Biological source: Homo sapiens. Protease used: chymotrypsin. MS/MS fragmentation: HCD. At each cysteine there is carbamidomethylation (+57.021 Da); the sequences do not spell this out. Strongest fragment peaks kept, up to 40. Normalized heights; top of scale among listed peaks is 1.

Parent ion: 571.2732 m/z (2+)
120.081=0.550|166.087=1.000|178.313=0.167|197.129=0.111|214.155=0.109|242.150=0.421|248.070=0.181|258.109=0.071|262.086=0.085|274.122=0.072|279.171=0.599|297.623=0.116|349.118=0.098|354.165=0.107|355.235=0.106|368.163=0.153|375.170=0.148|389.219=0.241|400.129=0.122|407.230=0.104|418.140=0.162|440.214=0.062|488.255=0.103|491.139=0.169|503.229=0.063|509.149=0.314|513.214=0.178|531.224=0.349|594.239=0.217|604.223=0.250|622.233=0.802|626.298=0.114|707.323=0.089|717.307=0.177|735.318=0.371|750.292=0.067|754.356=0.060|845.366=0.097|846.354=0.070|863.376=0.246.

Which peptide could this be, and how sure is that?
SCTCIIQLF [almost certain]

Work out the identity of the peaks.
166.087 y1; 622.233 b5; 279.171 y2; 120.081 imm F; 242.150 internal-IQ; 735.318 b6; 509.149 b4; 604.223 b5-H2O; 863.376 b7; 389.219 y3-H2O; 594.239 a5; 248.070 b2; 717.307 b6-H2O; 491.139 b4-H2O; 375.170 internal-TCI; 214.155 internal-IQ-CO; 355.235 internal-IIQ; 407.230 y3; 488.255 internal-TCII; 349.118 b3; 845.366 b7-H2O; 707.323 a6; 262.086 internal-CT; 274.122 internal-CI; 846.354 b7-NH3

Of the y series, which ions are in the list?
y1, y2 and y3.

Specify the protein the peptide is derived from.
Apolipoprotein D (APOD, P05090), residues 133 to 141.